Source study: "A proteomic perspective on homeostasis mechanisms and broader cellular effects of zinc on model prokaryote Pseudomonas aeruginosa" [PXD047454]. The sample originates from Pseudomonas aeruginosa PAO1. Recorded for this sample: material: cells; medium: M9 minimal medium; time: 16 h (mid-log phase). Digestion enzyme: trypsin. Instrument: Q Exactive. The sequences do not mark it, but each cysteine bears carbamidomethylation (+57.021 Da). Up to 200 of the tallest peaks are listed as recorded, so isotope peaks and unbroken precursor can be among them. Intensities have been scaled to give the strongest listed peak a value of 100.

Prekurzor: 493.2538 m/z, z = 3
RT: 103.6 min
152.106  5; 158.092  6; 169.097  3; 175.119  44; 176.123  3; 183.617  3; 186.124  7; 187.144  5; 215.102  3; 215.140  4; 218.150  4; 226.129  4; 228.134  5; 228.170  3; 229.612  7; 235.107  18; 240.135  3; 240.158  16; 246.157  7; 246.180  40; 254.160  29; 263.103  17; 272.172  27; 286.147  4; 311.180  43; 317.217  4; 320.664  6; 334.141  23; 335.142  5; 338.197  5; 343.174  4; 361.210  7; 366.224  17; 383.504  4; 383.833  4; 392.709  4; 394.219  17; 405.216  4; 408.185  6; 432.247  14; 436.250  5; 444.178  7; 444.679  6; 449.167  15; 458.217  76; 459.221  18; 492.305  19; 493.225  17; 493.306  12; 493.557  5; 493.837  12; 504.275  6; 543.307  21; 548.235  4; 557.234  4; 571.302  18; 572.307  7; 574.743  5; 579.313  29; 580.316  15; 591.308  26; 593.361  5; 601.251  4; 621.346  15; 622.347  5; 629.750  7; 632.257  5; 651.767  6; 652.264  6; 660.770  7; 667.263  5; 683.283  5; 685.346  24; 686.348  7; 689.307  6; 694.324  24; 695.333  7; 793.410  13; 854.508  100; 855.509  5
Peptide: RPGM[Oxidation]INVDFADVK (confidence 99%)
Modified residues: oxidation on M4; Elemental formula: C64H104N18O20S; Monoisotopic mass: 1476.7395 Da; Share of listed intensity explained: 45%; Bond coverage: 10 of 12; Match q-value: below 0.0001; Species: Pseudomonas aeruginosa; Residues the ladder does not order: R1-P2, V12-K13
What each peak is:
y2: 246.18
y3: 361.21
y4: 432.25
y5: 579.31
y7: 793.41
b2: 254.16
b3: 311.18
b4: 458.22
b4^2+: 229.61
b5: 571.30
b6: 685.35
b6^2+: 343.17
b7^2+: 392.71
y2-H2O: 228.17
b4-CH4SO: 394.22
b6-CH4SO: 621.35
a5: 543.31
int(DFA): 334.14
int(DFAD): 449.17
int(DFA) 13C: 335.14
b4 13C: 459.22
b5 13C: 572.31
y5 13C: 580.32
b6-CH4SO 13C: 622.35
b6 13C: 686.35